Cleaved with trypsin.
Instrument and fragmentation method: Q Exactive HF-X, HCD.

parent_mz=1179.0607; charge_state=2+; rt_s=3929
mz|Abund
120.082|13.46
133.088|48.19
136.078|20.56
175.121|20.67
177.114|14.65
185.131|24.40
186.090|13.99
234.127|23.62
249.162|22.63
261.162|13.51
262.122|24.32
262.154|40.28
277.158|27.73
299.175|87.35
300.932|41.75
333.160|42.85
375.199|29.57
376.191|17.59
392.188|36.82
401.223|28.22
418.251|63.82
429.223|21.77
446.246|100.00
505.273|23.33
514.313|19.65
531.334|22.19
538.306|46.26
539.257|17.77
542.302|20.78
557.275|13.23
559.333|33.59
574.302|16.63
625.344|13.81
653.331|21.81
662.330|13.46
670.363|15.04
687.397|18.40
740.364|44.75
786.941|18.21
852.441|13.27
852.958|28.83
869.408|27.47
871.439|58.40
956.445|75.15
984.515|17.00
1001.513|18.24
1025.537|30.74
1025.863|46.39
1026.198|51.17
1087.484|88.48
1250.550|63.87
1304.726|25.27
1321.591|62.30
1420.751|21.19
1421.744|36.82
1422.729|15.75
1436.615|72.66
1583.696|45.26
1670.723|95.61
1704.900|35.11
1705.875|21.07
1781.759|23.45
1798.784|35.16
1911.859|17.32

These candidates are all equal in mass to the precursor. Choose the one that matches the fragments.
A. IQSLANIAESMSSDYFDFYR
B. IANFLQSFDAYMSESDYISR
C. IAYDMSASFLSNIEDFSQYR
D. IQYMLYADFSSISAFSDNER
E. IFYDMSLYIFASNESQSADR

B.

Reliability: 0.99
Peaks accounted for:
immonium F 120.082
immonium Y 136.078
y1 175.121
b2 185.131
internal AN 186.090
internal NF-28 234.127
internal YI-28 249.162
internal FL 261.162
internal NF 262.122
y2 262.154
internal YI 277.158
b3 299.175
internal ANF 333.160
internal DYI 392.188
a4 418.251
b4-17 429.223
b4 446.246
a5 531.334
y4 538.306
b5-17 542.302
b5 559.333
y5 653.331
b6-17 670.363
b6 687.397
y6 740.364
y7 869.408
y8 956.445
y9 1087.484
y10 1250.550
y11 1321.591
y12 1436.615
y13 1583.696
y14 1670.723
y15-17 1781.759
y15 1798.784
y16 1911.859